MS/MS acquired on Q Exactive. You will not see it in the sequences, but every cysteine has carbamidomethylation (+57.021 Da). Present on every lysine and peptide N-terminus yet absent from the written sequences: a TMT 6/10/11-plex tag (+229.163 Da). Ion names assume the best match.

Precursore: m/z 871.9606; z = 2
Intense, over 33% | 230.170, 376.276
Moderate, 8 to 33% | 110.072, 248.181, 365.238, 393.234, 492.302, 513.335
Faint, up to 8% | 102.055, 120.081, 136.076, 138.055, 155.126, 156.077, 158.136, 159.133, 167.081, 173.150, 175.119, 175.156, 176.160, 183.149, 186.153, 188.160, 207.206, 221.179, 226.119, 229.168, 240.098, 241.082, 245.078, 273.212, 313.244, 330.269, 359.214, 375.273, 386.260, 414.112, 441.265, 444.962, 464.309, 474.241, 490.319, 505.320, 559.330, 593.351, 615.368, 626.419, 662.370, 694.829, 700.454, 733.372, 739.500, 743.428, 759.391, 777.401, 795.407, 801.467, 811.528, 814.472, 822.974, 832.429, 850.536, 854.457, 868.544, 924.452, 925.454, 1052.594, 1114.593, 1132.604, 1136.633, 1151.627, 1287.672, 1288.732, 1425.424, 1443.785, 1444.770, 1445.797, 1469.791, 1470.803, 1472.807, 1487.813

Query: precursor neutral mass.
It is 1741.907 Da, since (m/z − 1.00728) × 2 gives that value.

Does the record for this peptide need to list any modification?
Yes. To report: phosphorylation on S4.

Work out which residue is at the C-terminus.
The residue is lysine (K).

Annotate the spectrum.
y1 +K 376.276
y2 +H 513.335
y3 +L 626.419
y4 +L 739.500
y5 +E 868.544
b1 +Y 393.234
b2 +V 492.302
b3 +T 593.351
y5-H2O 850.536
y7-H3PO4 1052.594
b4-H3PO4 662.370
b5-H3PO4 777.401
b8-H3PO4 1132.604
a1 365.238
a2 464.309
parent-H3PO4++ 822.974
int. DE 245.078
immonium E 102.055
immonium H 110.072
immonium Y 136.076
cleaved tag 230.170

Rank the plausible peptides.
{"YVTS(ph)DELLHK": 0.98}